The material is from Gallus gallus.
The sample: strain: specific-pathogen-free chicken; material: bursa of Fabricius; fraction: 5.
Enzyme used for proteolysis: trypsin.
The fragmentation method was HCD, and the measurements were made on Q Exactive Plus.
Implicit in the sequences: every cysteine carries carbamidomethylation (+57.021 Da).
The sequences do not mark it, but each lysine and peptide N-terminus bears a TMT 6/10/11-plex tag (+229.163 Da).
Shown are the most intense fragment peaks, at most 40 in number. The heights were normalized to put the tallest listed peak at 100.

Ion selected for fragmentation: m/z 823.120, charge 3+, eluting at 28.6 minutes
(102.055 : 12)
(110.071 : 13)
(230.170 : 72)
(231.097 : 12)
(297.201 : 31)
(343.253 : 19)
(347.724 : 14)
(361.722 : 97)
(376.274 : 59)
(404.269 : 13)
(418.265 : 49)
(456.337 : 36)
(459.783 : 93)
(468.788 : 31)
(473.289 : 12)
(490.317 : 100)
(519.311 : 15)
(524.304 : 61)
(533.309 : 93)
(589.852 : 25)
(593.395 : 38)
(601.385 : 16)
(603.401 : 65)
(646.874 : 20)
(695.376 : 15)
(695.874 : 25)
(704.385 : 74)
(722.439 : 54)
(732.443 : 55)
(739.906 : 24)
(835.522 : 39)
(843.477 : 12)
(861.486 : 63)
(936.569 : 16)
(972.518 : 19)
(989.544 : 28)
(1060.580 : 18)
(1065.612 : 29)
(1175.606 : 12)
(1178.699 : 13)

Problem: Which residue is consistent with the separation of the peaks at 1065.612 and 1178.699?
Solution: Observed difference: 113.087. Matching residue: leucine or isoleucine (L/I). Residue mass: 113.084.

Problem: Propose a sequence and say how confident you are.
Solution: ILHELTELNDAQEELNK
How sure: 0.99

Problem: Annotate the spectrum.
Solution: 102.055 -> Imm-E, 110.071 -> Imm-H, 230.170 -> cleaved tag, 231.097 -> TE internal, 297.201 -> b3++, 343.253 -> b1, 361.722 -> b4++, 376.274 -> y1, 418.265 -> b5++, 456.337 -> b2, 459.783 -> b6-H2O++, 468.788 -> b6++, 473.289 -> y2-NH3, 490.317 -> y2, 524.304 -> b7-H2O++, 533.309 -> b7++, 589.852 -> b8++, 593.395 -> b3, 603.401 -> y3, 646.874 -> b9++, 695.376 -> b10-H2O++, 695.874 -> b10-NH3++, 704.385 -> b10++, 722.439 -> b4, 732.443 -> y4, 739.906 -> b11++, 835.522 -> b5, 843.477 -> y5-H2O, 861.486 -> y5, 936.569 -> b6, 972.518 -> y6-NH3, 989.544 -> y6, 1060.580 -> y7, 1065.612 -> b7, 1175.606 -> y8, 1178.699 -> b8

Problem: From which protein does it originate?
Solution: N-myc and STAT interactor (A0A8V0XYT6), residues 68 to 84; number of other genes with the same peptide: 1.

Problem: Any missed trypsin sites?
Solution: Missed cleavages: none.

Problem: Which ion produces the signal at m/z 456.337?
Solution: The m/z 456.337 peak is b2, meaning the first 2 residues (IL), charge 1+.